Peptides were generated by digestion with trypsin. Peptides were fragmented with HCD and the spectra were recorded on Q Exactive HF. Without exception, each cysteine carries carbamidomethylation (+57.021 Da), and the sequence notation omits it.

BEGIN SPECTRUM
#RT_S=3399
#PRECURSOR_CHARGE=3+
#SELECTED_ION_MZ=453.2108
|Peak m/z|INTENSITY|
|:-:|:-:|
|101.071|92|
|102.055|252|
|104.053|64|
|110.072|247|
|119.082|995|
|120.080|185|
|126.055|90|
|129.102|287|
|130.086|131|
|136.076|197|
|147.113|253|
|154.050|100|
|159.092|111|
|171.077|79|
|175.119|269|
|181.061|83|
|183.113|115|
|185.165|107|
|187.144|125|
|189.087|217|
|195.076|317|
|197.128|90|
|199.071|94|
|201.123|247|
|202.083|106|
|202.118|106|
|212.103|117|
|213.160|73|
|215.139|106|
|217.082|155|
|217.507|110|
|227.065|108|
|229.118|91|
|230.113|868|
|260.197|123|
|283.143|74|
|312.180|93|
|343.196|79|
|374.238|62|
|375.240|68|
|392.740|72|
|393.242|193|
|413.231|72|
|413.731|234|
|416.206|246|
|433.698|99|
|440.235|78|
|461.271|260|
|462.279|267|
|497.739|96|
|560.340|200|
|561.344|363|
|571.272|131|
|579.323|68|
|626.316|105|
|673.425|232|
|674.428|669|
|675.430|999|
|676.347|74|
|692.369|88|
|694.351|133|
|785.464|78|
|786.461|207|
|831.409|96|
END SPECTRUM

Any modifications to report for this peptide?
No.

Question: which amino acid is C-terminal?
It is arginine (R).

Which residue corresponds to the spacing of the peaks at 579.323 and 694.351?
gap=115.028; residue=aspartate (D); residue mass=115.027

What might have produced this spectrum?
SEFYHDEFKR (99%)

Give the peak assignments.
175.119 y1+, 579.323 y4+, 694.351 y5+, 831.409 y6+, 416.206 y6++, 497.739 y7++, 571.272 y8++, 217.082 b2+, 199.071 b2-H2O+, 189.087 a2+, 102.055 imm(E), 110.072 imm(H), 120.080 imm(F), 136.076 imm(Y)
Another precursor seems to contribute: TQLVSNLK/2 at m/z 451.77, with 147.113 y1+, 230.113 b2+, 260.197 y2+, 343.196 b3+, 374.238 y3+, 461.271 y4+, 560.340 y5+, 673.425 y6+